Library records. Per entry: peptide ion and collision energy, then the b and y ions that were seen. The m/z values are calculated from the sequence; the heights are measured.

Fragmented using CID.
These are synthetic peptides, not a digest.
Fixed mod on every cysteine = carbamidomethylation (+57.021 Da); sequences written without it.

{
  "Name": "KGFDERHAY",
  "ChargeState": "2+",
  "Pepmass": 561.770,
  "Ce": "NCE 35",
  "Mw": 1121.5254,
  "moz": [182.081,186.124,253.118,333.192,338.164,390.177,395.678,435.714,448.219,469.212,471.233,497.723,546.278,577.262,675.321,733.363,790.348,870.422,937.416,941.459,994.438],
  "y": [0.040,0.020,0.060,0.040,0.030,0.110,0.010,0.300,0.610,0.070,1.000,0.640,0.230,0.060,0.790,0.130,0.150,0.060,0.120,0.010,0.530],
  "label": ["y1","b2","y2","b3","y5^2+","y3","y6^2+","b7^2+","b4","y7^2+","b8^2+","y8^2+","y4","b5","y5","b6","y6","b7","y7","b8","y8"]
}

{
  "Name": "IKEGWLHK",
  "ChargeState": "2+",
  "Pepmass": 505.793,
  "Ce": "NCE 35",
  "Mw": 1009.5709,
  "moz": [147.113,242.186,284.172,320.682,371.229,385.203,397.256,428.250,432.740,449.251,583.335,614.330,640.357,727.414,769.399,864.473,897.494],
  "y": [0.030,0.190,0.060,0.010,0.150,0.020,0.070,0.020,0.060,0.560,0.040,0.050,0.290,0.070,1.000,0.250,0.040],
  "label": ["y1","b2","y2","y5^2+","b3","y6^2+","y3","b4","b7^2+","y7^2+","y4","b5","y5","b6","y6","b7","y7"]
}

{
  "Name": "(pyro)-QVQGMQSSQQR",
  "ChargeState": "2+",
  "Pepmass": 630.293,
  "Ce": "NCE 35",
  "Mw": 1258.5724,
  "moz": [211.108,303.178,339.166,396.188,431.236,432.703,461.214,518.268,525.243,527.228,574.777,605.300,655.287,733.359,742.319,829.351,864.399,921.421,957.409,1085.468],
  "y": [0.010,0.220,0.240,0.670,0.250,0.020,0.020,0.340,0.560,0.710,0.020,1.000,0.240,0.900,0.360,0.060,0.070,0.290,0.090,0.110],
  "label": ["b2","y2","b3","b4","y3","y7^2+","y8^2+","y4","y9^2+","b5","y10^2+","y5","b6","y6","b7","b8","y7","y8","b9","b10"]
}

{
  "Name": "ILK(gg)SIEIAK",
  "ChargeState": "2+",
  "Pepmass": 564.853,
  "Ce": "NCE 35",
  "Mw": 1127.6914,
  "moz": [218.150,227.175,331.234,451.769,460.277,469.313,491.800,508.311,556.345,573.361,660.393,669.429,798.472,902.531,911.556,982.593,1015.615],
  "y": [0.090,0.160,0.140,0.920,0.150,0.690,0.020,0.980,0.840,0.100,1.000,0.060,0.090,0.920,0.130,0.200,0.040],
  "label": ["y2","b2","y3","y7^2+","y4","b3","b8^2+","y8^2+","b4","y5","y6","b5","b6","y7","b7","b8","y8"]
}

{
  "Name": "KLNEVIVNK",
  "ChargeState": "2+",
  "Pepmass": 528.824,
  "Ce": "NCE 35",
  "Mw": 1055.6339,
  "moz": [242.186,243.140,261.156,356.229,360.224,455.771,464.777,473.308,485.272,572.377,584.340,697.424,701.419,796.493,815.462,910.536,928.546],
  "y": [0.100,0.090,0.450,0.030,0.360,0.100,0.020,0.270,0.090,0.300,0.200,0.580,0.190,0.790,0.900,0.230,1.000],
  "label": ["b2","b4^2+","y2","b3","y3","b8^2+","y8^2+","y4","b4","y5","b5","b6","y6","b7","y7","b8","y8"]
}

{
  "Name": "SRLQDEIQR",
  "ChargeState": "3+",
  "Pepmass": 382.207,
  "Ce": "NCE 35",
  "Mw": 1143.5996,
  "moz": [175.119,208.634,243.145,244.140,300.659,303.178,330.669,357.224,365.180,416.262,421.722,451.241,485.283,545.304,600.310,660.331,729.353],
  "y": [0.135,0.135,0.162,0.081,0.162,0.757,0.108,0.108,1.000,0.811,0.487,0.081,0.243,0.108,0.108,0.135,0.162],
  "label": ["y1","y3^2+","b4^2+","b2","b5^2+","y2","y5^2+","b3","b6^2+","y3","b7^2+","y7^2+","b4","y4","b5","y5","b6"]
}

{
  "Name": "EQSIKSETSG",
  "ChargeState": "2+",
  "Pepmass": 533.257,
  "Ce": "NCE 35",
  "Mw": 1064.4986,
  "moz": [163.071,258.108,264.119,345.140,393.162,404.706,452.225,458.225,468.735,480.194,495.741,586.320,608.289,721.373,802.394,808.405,903.442],
  "y": [0.135,0.077,0.135,0.038,0.019,0.038,0.058,0.058,0.615,0.308,0.212,0.019,1.000,0.135,0.058,0.539,0.077],
  "label": ["y2","b2","y3","b3","y4","y8^2+","b8^2+","b4","y9^2+","y5","b9^2+","b5","y6","y7","b7","y8","b8"]
}

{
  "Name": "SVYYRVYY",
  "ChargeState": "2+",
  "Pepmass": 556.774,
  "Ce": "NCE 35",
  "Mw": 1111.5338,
  "moz": [182.081,187.108,345.145,350.171,384.706,444.213,463.724,466.237,513.234,600.314,669.336,763.377,768.404,926.441,931.467],
  "y": [0.130,0.170,0.160,0.090,0.020,0.060,0.600,0.120,0.140,0.100,0.080,0.230,0.230,1.000,0.460],
  "label": ["y1","b2","y2","b3","b6^2+","y3","y6^2+","b7^2+","b4","y4","b5","y5","b6","y6","b7"]
}

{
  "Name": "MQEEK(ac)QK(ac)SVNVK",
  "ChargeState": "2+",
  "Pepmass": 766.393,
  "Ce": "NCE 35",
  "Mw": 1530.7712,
  "moz": [246.181,260.106,358.719,360.224,389.149,422.748,459.293,493.734,507.801,518.192,537.250,546.325,572.322,586.784,636.843,643.806,688.297,693.340,700.873,716.430,816.356,844.489,986.461,1014.594,1073.493,1143.637,1172.562,1272.679,1286.604,1385.673],
  "y": [0.070,0.140,0.010,0.430,0.160,0.020,0.260,0.020,0.020,0.100,0.020,1.000,0.010,0.020,0.180,0.050,0.250,0.420,0.170,0.680,0.240,0.470,0.520,0.380,0.150,0.370,0.260,0.570,0.130,0.290],
  "label": ["y2","b2","y6^2+","y3","b3","y7^2+","y4","b7^2+","y8^2+","b4","b8^2+","y5","y9^2+","b9^2+","y10^2+","b10^2+","b5","b11^2+","y11^2+","y6","b6","y7","b7","y8","b8","y9","b9","y10","b10","b11"]
}

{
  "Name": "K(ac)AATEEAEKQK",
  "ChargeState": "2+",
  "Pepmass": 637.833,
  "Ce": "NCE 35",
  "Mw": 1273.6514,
  "moz": [242.150,275.171,313.187,372.182,403.266,414.235,517.262,532.309,543.277,552.780,603.346,672.320,732.389,743.357,861.431,872.400,962.479,1000.495,1033.516,1104.553,1128.553],
  "y": [0.180,0.110,0.300,0.050,0.350,0.140,0.240,0.180,0.070,0.180,0.250,0.090,0.480,0.030,0.480,0.180,0.560,0.180,1.000,0.070,0.140],
  "label": ["b2","y2","b3","b7^2+","y3","b4","y9^2+","y4","b5","y10^2+","y5","b6","y6","b7","y7","b8","y8","b9","y9","y10","b10"]
}

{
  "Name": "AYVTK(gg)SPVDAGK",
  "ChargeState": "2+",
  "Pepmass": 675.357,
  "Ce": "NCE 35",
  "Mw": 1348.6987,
  "moz": [204.134,235.108,275.171,334.176,390.198,431.227,435.224,458.248,489.267,508.772,558.306,586.320,639.838,764.394,915.489,960.515,1016.537,1075.542,1115.605,1146.579,1203.600],
  "y": [0.040,0.160,0.210,0.100,0.280,0.060,0.110,0.110,0.040,0.780,1.000,0.450,0.070,0.190,0.330,0.130,0.520,0.130,0.110,0.110,0.030],
  "label": ["y2","b2","y3","b3","y4","b7^2+","b4","y8^2+","y5","y9^2+","y10^2+","y6","y11^2+","b6","y8","b8","y9","b9","y10","b10","b11"]
}

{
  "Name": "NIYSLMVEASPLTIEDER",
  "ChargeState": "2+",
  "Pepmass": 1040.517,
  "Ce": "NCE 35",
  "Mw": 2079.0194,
  "moz": [304.162,391.198,419.188,548.231,591.314,661.315,722.354,762.363,821.423,845.422,875.447,926.953,950.465,972.500,983.496,1021.502,1059.532,1108.534,1130.569,1259.611,1318.671,1358.680,1419.719,1489.720,1532.803,1602.804,1661.845,1689.836,1905.915],
  "y": [0.020,0.010,0.030,0.120,0.020,0.080,0.100,0.120,0.170,0.010,0.040,0.040,0.130,1.000,0.010,0.340,0.810,0.410,0.380,0.430,0.040,0.190,0.040,0.140,0.040,0.010,0.020,0.020,0.020],
  "label": ["y2","b3","y3","y4","b5","y5","b6","y6","b7","y15^2+","y7","y16^2+","b8","y8","y17^2+","b9","y9","b10","y10","y11","b12","y12","b13","y13","b14","y14","b15","y15","b17"]
}